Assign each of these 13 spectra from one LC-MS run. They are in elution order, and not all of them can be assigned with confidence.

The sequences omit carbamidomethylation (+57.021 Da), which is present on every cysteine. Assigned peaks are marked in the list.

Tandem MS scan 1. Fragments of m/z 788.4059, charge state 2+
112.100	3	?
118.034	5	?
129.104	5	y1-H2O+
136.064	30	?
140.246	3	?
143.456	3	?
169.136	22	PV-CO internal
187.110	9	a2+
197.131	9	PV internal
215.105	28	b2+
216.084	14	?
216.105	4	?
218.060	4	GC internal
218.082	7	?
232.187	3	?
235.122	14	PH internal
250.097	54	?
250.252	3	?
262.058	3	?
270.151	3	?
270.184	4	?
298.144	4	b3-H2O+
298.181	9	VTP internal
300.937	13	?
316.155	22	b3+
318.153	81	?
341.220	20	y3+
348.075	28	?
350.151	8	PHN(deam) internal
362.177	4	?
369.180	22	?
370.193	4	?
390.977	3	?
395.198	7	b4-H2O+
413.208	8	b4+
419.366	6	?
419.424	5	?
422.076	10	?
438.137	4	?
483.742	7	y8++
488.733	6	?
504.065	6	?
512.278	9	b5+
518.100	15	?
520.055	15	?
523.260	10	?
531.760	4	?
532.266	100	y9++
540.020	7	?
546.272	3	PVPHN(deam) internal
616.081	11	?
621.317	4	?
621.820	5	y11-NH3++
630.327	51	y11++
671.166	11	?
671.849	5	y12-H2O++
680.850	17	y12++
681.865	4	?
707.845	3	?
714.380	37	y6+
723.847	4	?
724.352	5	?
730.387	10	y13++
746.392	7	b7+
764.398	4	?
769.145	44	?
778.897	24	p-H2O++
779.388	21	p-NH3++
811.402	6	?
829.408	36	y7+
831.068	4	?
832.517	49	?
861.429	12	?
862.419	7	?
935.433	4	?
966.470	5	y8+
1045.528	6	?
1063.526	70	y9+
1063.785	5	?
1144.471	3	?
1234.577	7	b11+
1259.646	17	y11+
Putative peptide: DVTPVPHN(deam)GCRPPK via the M+1 peak
Confidence: 90%
Formula: C67H107N21O21S; Calculated mass: 1573.7671 Da; Measured neutral mass: 1574.797 Da (M+1 peak)

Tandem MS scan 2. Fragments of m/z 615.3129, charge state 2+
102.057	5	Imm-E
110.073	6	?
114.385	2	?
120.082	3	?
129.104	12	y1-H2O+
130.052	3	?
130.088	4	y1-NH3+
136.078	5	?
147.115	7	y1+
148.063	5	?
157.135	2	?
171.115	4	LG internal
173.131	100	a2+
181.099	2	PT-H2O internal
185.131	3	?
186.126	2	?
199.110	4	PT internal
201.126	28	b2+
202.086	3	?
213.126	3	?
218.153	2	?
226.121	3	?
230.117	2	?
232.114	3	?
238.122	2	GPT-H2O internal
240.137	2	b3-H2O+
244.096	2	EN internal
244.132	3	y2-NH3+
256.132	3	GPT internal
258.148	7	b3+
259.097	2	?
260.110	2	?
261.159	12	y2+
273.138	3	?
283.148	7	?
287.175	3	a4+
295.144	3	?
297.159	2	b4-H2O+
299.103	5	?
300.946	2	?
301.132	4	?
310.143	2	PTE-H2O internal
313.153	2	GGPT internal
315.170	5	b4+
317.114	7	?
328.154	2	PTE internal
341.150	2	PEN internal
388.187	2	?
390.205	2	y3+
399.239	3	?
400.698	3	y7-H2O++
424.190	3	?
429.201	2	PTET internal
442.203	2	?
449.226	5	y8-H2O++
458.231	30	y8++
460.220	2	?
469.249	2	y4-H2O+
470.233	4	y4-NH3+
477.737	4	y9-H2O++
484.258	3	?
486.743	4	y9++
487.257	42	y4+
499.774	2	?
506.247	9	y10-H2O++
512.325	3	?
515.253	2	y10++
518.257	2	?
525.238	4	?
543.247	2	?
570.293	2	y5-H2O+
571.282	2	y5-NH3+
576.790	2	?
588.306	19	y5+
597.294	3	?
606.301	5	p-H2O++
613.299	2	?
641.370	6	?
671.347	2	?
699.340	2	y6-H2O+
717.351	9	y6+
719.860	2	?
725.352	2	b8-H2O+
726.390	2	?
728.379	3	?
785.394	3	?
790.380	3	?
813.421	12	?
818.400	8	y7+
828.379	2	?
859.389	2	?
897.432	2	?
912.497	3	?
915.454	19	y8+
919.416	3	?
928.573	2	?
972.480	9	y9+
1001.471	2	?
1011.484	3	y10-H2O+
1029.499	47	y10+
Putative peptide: SLGGPTETPENK
Confidence: 99%
Formula: C51H84N14O21; Calculated mass: 1228.5935 Da; Measured neutral mass: 1228.611 Da

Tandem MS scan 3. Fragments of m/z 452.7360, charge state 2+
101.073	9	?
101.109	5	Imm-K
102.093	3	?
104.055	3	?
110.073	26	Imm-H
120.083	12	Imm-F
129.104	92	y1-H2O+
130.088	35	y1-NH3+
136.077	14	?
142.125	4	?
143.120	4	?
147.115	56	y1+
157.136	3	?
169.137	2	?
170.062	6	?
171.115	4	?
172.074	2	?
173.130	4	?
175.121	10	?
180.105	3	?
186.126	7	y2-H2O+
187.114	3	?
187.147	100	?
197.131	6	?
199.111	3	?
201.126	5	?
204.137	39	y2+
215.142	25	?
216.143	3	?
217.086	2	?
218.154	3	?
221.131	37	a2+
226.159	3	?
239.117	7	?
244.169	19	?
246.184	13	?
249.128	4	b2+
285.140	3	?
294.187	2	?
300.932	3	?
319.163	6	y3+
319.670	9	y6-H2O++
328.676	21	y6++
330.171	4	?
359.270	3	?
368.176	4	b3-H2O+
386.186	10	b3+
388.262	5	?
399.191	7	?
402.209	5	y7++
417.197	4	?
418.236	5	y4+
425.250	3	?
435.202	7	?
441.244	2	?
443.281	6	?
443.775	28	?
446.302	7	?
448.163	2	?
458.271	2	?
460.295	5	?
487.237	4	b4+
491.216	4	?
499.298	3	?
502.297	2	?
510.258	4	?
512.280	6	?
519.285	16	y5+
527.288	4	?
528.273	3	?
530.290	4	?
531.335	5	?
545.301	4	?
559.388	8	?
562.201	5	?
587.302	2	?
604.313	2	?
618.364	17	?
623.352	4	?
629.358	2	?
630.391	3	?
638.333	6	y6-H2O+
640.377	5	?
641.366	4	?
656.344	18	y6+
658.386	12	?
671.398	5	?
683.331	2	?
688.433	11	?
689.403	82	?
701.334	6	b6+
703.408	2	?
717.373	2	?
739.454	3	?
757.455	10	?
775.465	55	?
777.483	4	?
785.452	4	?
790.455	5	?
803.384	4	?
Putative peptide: TFHTVDGK
Confidence: 99%
Formula: C40H61N11O13; Calculated mass: 903.4450 Da; Measured neutral mass: 903.457 Da

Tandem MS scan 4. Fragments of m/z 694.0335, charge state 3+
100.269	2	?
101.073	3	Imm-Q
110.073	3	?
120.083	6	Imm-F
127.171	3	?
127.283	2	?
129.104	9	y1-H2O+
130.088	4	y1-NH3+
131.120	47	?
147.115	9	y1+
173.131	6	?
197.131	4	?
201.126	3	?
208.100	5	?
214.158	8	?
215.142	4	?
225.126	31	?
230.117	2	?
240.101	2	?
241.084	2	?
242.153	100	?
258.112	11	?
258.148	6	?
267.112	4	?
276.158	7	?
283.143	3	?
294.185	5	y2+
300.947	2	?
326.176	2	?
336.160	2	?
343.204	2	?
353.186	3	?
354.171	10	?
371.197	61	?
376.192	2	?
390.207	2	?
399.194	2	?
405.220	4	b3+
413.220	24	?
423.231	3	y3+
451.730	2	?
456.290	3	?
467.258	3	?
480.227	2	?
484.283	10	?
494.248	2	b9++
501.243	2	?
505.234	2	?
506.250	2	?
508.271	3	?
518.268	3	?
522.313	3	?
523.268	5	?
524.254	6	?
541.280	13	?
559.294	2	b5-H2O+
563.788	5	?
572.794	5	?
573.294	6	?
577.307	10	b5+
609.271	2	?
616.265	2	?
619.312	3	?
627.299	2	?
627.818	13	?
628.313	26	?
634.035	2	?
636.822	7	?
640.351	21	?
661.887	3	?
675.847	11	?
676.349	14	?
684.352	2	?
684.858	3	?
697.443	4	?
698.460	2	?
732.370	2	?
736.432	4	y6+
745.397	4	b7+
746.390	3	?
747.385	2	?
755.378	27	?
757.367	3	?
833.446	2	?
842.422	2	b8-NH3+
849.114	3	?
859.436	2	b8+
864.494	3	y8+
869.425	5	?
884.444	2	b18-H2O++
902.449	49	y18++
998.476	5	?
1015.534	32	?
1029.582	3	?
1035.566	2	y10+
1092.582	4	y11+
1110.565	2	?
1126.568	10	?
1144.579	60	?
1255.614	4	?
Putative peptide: KFETAPANQGGNGATIVEFK via the M+1 peak
Confidence: 90%
Formula: C92H143N25O30; Calculated mass: 2078.0433 Da; Organism: Carnobacterium divergens; Measured neutral mass: 2079.079 Da (M+1 peak)

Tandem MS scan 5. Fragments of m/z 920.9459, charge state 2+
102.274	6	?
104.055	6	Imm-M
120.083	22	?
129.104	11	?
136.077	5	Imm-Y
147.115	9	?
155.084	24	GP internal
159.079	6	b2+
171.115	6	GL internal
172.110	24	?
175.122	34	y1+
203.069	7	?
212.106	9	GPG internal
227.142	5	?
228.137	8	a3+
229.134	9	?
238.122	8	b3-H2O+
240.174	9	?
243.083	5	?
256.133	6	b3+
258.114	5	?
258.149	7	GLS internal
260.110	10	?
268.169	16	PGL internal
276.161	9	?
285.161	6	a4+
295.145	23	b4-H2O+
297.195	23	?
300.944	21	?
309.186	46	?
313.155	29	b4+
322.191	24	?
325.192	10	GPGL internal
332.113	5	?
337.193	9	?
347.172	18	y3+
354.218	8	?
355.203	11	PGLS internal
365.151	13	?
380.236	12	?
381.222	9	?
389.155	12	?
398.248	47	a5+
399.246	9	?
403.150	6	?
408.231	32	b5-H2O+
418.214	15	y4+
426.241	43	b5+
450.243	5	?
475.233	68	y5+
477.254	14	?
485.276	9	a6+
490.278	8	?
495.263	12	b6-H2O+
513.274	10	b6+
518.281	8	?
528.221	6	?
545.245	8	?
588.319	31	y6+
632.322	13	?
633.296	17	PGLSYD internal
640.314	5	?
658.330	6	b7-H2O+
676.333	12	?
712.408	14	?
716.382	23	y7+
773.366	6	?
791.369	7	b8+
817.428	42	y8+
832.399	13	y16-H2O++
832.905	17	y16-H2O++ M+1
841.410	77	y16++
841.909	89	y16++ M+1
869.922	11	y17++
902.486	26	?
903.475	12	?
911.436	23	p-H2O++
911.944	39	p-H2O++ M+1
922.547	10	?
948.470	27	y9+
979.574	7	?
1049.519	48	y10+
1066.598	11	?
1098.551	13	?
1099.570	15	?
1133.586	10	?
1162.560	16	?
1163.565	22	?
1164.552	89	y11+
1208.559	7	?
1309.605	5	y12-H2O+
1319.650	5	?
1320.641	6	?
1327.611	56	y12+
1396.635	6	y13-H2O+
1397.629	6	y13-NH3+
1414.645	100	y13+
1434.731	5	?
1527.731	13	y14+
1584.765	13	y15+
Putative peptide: TGPGLSYDTMTQIGAGDR via the M+1 peak
Confidence: 99%
Formula: C76H122N22O29S; Calculated mass: 1838.8469 Da; Measured neutral mass: 1839.877 Da (M+1 peak)

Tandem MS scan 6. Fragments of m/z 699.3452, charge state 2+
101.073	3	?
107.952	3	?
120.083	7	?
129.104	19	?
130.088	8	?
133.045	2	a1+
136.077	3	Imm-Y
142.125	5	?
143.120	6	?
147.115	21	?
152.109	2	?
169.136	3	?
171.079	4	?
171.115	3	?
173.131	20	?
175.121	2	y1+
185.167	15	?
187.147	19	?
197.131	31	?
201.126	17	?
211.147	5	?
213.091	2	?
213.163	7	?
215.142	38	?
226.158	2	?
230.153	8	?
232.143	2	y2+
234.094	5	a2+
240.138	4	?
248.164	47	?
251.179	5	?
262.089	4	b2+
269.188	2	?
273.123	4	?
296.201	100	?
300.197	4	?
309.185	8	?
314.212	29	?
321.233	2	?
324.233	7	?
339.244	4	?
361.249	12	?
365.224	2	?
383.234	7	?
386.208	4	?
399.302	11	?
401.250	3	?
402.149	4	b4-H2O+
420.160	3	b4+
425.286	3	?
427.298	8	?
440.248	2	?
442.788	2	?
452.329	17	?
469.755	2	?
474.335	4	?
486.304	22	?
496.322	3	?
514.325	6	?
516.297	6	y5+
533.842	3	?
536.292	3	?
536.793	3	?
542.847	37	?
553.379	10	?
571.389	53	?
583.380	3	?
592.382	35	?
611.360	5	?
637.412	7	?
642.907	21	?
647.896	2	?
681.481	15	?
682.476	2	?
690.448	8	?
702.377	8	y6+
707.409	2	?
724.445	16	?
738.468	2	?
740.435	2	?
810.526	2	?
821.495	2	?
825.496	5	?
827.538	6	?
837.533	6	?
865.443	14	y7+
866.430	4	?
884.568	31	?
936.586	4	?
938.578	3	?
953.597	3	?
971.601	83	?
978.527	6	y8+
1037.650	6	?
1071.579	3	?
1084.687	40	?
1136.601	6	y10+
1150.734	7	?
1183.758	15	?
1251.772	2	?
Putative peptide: CTGTIYWGNIGR
Confidence: 70%
Measured neutral mass: 1396.676 Da

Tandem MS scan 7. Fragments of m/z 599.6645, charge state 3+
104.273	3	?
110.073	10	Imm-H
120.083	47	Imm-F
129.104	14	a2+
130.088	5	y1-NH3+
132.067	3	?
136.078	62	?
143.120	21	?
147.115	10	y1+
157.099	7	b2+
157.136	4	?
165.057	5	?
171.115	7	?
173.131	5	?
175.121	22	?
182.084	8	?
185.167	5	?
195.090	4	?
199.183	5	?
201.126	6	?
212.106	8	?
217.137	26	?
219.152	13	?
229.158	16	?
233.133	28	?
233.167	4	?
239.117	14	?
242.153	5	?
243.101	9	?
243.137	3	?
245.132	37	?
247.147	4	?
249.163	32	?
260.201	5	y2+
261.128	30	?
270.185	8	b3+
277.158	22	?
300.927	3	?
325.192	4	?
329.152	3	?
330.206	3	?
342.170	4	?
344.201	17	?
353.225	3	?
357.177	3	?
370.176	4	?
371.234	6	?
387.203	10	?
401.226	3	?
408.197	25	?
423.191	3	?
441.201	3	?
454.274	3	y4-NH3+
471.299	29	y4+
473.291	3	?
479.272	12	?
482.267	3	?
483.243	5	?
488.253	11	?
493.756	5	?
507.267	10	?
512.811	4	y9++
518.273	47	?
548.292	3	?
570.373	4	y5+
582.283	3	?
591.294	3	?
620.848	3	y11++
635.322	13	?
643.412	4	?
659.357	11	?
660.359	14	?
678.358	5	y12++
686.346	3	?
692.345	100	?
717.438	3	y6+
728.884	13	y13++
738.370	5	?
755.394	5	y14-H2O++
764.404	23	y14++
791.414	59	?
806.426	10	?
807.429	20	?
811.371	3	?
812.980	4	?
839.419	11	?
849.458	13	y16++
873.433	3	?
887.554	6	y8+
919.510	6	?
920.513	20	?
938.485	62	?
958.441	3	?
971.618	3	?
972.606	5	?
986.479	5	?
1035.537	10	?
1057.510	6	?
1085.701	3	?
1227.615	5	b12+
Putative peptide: VGIATDTDHGLFVPNIK
Confidence: 99%
Formula: C81H129N21O25; Calculated mass: 1795.9468 Da; Measured neutral mass: 1795.972 Da

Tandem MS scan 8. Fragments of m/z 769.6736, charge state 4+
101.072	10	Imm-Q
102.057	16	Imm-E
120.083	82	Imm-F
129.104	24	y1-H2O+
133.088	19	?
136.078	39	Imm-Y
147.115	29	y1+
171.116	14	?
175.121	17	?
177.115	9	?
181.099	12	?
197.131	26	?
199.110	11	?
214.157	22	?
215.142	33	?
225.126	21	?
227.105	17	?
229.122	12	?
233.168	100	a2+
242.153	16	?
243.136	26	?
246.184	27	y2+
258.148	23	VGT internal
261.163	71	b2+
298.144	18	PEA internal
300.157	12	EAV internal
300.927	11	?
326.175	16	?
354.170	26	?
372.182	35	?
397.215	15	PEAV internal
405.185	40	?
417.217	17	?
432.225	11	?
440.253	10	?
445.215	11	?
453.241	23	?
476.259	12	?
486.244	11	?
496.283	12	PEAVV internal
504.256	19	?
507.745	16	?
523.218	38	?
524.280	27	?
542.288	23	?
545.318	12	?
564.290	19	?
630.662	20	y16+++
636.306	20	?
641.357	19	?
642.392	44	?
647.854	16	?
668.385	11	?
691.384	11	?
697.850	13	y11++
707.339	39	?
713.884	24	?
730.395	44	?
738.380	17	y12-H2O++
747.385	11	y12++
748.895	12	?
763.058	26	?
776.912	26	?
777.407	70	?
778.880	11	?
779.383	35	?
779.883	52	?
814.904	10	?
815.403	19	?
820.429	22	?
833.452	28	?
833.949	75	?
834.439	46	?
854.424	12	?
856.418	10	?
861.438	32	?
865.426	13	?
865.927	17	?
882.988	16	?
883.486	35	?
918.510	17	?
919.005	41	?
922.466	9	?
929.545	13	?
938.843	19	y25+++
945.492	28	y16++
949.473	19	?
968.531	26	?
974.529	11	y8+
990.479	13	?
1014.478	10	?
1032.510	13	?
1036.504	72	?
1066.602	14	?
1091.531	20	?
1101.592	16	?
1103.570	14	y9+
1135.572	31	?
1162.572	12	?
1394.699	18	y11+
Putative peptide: FLVGTPIKEVTPEAVVYQENDELKEVK via the M+1 peak
Confidence: 90%
Formula: C140H224N32O45; Calculated mass: 3073.6223 Da; Measured neutral mass: 3074.665 Da (M+1 peak)

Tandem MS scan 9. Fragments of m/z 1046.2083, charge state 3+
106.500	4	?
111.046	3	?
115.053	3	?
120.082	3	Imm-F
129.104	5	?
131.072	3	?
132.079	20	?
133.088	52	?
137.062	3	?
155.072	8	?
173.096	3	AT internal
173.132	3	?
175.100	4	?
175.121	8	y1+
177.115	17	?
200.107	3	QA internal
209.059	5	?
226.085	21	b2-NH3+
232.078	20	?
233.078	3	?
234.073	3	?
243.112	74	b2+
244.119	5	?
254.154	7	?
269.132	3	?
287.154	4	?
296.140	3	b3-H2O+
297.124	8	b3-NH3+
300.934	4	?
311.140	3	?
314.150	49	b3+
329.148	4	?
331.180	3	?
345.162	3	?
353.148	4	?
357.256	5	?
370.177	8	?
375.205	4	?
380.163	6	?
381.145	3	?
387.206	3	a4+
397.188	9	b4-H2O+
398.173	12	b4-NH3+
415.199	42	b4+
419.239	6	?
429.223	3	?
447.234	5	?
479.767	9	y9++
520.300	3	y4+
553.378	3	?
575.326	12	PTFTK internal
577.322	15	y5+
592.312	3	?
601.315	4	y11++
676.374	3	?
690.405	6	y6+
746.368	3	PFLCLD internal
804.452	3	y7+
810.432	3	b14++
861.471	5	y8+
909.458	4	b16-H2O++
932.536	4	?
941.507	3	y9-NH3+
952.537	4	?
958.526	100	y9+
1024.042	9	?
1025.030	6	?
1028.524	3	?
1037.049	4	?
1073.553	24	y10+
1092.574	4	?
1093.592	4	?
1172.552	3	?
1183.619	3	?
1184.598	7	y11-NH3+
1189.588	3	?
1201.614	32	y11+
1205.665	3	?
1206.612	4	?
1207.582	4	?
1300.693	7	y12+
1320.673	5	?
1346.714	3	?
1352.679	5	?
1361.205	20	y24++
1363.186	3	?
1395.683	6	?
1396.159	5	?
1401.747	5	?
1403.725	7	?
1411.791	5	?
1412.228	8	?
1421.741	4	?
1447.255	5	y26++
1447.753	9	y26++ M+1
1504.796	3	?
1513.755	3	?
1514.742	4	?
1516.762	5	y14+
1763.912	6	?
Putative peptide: NQATPTFTKPFLCLDTVQDPGNLGTMIR via the M+1 peak
Confidence: 99%
Formula: C137H219N37O43S2; Calculated mass: 3134.5529 Da; Measured neutral mass: 3135.603 Da (M+1 peak)

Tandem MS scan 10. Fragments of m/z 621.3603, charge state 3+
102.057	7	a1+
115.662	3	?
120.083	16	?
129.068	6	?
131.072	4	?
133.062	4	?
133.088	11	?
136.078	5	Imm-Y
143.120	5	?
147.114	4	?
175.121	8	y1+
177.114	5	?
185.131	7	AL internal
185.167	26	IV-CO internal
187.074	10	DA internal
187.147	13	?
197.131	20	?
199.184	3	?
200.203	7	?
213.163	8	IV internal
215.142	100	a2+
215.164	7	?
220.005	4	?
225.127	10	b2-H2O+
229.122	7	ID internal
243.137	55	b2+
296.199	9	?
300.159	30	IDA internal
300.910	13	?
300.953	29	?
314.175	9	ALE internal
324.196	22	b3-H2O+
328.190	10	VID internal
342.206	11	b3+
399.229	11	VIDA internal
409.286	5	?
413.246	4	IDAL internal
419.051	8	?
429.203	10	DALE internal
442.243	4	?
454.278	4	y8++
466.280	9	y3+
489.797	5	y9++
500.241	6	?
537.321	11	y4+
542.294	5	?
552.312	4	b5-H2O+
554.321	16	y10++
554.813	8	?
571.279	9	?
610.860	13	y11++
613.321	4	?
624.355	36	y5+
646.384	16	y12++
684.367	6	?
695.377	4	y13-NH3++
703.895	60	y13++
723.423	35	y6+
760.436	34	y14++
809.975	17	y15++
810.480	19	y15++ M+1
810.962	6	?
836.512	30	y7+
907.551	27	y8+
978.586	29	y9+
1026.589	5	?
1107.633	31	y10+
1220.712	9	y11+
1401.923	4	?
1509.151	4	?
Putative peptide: EIVIDALEAALVSAYKR via the M+1 peak
Confidence: 99%
Formula: C84H141N21O26; Calculated mass: 1860.0357 Da; Organism: Carnobacterium divergens; Measured neutral mass: 1861.059 Da (M+1 peak)

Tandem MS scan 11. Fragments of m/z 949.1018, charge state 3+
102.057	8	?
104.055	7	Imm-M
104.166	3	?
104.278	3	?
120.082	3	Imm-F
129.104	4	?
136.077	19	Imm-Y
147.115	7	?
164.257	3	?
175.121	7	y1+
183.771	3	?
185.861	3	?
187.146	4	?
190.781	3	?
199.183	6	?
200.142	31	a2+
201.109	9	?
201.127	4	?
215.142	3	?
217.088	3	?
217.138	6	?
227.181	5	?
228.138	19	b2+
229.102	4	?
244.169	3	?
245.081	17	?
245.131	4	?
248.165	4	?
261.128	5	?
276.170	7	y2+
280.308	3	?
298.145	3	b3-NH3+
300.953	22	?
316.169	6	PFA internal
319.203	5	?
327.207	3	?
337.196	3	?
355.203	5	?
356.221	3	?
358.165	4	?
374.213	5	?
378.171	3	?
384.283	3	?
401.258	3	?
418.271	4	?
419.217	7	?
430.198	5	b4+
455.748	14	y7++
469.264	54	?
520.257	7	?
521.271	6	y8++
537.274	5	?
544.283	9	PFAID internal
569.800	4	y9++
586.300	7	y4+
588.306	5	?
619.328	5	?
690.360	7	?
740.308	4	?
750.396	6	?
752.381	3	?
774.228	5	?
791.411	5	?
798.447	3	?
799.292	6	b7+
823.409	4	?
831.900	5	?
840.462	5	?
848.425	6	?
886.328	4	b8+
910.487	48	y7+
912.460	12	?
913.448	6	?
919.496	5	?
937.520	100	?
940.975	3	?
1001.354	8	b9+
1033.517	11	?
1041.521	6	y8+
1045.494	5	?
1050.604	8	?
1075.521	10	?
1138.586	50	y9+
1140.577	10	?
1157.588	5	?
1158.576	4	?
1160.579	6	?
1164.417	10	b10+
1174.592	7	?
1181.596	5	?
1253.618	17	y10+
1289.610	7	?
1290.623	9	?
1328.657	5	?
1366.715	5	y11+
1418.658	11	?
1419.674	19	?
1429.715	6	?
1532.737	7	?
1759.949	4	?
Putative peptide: NLSDMVDSDYPFAIDPMPNLYFTR plus an aluminium ion in place of three protons (+23.958 Da), site not determined
Confidence: 90%
Organism: Carnobacterium divergens; Measured neutral mass: 2844.284 Da

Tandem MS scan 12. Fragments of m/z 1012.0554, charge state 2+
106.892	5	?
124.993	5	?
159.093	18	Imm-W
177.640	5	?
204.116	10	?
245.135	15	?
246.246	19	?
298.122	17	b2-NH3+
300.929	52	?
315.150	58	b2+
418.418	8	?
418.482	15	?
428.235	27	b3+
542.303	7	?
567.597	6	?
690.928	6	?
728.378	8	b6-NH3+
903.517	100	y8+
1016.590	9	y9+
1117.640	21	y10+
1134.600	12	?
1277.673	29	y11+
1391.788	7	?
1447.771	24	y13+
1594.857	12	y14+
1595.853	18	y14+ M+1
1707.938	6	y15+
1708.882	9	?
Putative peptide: WQLFGLCTIPGTNFIVR via the M+1 peak
Confidence: 90%
Formula: C95H144N24O23S; Calculated mass: 2021.0557 Da; Measured neutral mass: 2022.096 Da (M+1 peak)

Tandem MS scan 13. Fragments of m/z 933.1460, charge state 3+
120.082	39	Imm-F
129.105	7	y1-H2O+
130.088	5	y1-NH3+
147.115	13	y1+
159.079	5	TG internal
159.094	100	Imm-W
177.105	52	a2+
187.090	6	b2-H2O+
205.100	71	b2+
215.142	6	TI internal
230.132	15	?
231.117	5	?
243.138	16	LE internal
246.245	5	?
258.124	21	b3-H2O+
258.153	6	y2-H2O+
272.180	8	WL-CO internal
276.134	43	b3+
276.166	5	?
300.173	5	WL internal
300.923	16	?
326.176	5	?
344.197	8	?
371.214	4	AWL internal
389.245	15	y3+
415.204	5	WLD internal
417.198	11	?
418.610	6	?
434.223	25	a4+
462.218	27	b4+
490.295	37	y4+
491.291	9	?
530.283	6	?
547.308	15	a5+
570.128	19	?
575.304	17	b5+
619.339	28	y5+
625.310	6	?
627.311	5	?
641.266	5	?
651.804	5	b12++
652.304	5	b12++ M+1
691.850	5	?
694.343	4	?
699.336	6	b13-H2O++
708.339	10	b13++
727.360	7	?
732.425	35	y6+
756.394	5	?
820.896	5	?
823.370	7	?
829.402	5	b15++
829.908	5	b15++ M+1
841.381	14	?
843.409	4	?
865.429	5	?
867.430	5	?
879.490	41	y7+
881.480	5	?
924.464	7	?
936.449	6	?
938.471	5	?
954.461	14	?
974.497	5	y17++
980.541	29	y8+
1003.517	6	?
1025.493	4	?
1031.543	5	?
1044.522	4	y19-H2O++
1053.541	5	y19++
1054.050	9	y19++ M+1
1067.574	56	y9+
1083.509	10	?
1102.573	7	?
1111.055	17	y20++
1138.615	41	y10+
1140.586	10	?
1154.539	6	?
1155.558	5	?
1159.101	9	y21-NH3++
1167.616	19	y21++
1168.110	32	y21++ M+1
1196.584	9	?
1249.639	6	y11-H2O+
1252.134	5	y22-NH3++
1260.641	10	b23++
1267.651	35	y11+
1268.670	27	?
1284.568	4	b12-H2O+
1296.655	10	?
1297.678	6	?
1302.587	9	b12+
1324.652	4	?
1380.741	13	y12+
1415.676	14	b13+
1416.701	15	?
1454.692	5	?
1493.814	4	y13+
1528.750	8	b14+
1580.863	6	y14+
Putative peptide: GFAWLDTGTHESLLEASTFIETIEK via the M+2 peak
Confidence: 99%
Formula: C127H191N29O42; Calculated mass: 2794.3701 Da; Organism: Carnobacterium divergens; Measured neutral mass: 2796.416 Da (M+2 peak)

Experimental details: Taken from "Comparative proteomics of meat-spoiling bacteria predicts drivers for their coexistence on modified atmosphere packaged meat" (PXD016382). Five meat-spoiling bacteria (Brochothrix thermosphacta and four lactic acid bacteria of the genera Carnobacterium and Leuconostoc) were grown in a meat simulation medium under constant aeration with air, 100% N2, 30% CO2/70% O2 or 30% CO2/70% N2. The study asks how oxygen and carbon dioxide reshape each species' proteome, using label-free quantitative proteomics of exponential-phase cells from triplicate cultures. Sample details: material: bacterial cells; medium: meat simulation medium; time: exponential growth phase. Proteins were subjected to digestion with trypsin. Acquisition: HCD on Q Exactive HF-X.